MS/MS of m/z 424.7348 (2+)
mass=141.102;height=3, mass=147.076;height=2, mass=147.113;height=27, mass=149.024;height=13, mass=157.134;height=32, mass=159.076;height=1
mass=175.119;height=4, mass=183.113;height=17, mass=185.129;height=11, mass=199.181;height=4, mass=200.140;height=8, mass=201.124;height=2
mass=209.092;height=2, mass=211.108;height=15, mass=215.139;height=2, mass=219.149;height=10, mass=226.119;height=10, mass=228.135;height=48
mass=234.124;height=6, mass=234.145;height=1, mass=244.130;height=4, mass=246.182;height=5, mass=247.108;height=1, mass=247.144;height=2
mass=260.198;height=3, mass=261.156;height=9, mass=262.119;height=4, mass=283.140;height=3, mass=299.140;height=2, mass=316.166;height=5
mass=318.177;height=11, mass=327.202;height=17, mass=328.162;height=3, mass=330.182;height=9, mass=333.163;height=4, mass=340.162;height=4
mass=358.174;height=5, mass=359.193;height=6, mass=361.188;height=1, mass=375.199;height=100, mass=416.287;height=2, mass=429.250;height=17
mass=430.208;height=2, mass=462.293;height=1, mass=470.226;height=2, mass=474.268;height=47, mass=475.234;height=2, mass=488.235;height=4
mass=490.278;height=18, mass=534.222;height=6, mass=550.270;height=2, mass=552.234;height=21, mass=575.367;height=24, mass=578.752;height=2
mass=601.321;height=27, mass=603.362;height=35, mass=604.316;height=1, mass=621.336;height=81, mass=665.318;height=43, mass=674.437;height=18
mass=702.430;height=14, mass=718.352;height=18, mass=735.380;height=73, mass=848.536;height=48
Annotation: 375.199: b3; 621.336: y6; 735.380: y7; 228.135: b2; 474.268: b4; 147.113: y1; 718.352: y7-17; 211.108: b2-17; 318.177: y3; 219.149: int(FV-28); 261.156: y2; 200.140: a2; 234.124: int(NF-28); 358.174: b3-17; 244.130: y2-17; 262.119: int(NF); 328.162: int(VGGN); 247.144: int(FV); 361.188: int(NFV); 604.316: y6-17
Hits:
#1 INFVGGNK (confidence 0.99)
Elemental formula: C38H61N11O11; Precursor error: -0.2 ppm; Intensity explained: 51%; Protein's organism: Mus musculus; Neutral mass: 847.455 Da

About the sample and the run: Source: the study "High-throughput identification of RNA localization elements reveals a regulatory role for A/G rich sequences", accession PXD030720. Origin (species): Mus musculus. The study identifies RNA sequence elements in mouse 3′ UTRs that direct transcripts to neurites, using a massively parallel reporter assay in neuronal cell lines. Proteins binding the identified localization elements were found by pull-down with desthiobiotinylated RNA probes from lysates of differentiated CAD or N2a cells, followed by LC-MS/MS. Experimental condition: material: RNA pull-down eluate from differentiated neuronal cell lysate; extract: desthiobiotinylated RNA affinity purification. The peptides result from digestion with trypsin. Source instrument: Q Exactive HF. Fragment peaks have been charge-reduced to 1+ wherever their charge could be determined.